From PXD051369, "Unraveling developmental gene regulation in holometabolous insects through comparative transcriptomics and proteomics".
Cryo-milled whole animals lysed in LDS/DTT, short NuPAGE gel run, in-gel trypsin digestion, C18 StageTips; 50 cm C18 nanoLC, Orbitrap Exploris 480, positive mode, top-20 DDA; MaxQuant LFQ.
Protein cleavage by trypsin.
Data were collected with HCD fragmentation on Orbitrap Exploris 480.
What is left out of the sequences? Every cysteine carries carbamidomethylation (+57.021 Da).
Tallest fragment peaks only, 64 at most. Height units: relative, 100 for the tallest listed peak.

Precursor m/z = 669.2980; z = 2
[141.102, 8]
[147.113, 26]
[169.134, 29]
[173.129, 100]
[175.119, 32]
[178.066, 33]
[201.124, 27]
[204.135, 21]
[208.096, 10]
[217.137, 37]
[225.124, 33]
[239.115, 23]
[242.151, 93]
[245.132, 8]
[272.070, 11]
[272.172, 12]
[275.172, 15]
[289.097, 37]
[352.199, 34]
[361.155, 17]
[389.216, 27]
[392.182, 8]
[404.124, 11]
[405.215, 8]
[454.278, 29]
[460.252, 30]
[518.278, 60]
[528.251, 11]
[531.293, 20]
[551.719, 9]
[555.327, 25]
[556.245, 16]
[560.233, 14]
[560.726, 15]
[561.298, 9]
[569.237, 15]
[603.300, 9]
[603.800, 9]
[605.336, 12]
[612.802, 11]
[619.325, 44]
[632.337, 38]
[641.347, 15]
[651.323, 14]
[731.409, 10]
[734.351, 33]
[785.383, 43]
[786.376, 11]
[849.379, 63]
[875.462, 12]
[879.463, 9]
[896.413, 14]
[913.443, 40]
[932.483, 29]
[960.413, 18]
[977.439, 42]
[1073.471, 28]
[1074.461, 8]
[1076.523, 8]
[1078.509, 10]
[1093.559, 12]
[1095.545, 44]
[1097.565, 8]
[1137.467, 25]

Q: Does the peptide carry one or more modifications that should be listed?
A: Modified: yes (oxidation on M9).

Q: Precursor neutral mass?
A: 1336.581 Da, from (m/z − 1.00728) × 2.

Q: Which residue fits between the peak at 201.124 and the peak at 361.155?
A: That is a gap of 160.031, so it matches cysteine (C) with carbamidomethylation (residue mass 160.031).

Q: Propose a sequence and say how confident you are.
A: SLCQDDTPM[Oxidation]VR
Estimated probability: 0.99

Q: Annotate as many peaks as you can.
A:
* 173.13 = a2
* 175.12 = y1
* 201.12 = b2
* 361.16 = b3
* 404.12 = int. CQD
* 454.28 = y4-CH4SO
* 518.28 = y4
* 555.33 = y5-CH4SO
* 560.23 = y9-H2O 2+
* 560.73 = y9-NH3 2+
* 569.24 = y9 2+
* 619.33 = y5
* 734.35 = y6
* 785.38 = y7-CH4SO
* 849.38 = y7
* 913.44 = y8-CH4SO
* 960.41 = y8-NH3
* 977.44 = y8
* 1073.47 = y9-CH4SO
* 1137.47 = y9

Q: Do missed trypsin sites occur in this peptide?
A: The peptide contains none.

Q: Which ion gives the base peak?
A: The peak at m/z 173.129 is assigned to a2, which represents the first 2 residues (SL), charge 1+, minus CO.

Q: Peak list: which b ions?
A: b2 and b3.